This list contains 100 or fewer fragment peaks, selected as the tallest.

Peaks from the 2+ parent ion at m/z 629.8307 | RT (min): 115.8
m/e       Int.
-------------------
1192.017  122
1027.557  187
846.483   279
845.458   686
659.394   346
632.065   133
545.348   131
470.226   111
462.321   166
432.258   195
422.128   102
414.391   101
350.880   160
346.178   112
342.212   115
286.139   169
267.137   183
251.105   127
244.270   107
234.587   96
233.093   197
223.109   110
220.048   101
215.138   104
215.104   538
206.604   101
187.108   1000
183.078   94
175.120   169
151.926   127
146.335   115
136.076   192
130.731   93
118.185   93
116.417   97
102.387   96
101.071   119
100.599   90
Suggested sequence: DVAQWNIGSLR, 0.99
PTMs: none
Formula: C55H87N17O17
Calculated mass: 1257.6466 Da
Precursor error: +0.2 ppm
Explained intensity: 47%
Source protein: Lysine-specific demethylase 4B (KDM4B, O94953)
Protein positions: 145-155
Organism: Homo sapiens
Order not shown by the fragments: D1-V2, G8-L10
Annotated peaks:
187.108	a2
845.458	y7
215.104	b2
659.394	y6
432.258	y4
175.120	y1
286.139	b3
545.348	y5
101.071	Imm-Q

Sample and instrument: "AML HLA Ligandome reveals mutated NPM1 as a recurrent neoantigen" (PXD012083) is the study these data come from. The sample originates from Homo sapiens. Experimental condition: material: peripheral blood mononuclear cells; clinical group: acute myeloid leukemia; extract: HLA-bound peptides (immunoprecipitation). The peptides went into the measurement without being digested by a protease. Fragmentation was carried out by HCD.